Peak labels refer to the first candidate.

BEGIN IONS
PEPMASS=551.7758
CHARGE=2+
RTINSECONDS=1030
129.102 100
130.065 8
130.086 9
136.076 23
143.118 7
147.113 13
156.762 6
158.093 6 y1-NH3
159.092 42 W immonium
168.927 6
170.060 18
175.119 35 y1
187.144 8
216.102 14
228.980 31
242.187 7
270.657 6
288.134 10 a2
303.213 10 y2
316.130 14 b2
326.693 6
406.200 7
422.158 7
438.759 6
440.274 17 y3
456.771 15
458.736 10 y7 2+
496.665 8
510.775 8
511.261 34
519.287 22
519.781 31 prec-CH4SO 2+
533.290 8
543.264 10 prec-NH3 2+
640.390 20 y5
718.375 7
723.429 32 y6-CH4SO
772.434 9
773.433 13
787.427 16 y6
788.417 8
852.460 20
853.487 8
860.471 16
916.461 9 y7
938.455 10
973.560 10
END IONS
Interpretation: WEM[Oxidation]SLHKR, probability 99%
Mods: oxidation on M3 | Matched intensity: 36% | Bonds covered: 6 of 7 | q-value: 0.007 | Observed mass: 1101.537 Da | Residues the ladder does not order: S4-L5

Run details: Sample conditions: organism: Metallosphaera javensis and Candidatus Micrarchaeota ARM-1; material: whole cells; treatment: co-culture with symbiont ARM-1. Proteins were subjected to digestion with trypsin. MS2 spectra: HCD, acquired on Orbitrap Exploris 480.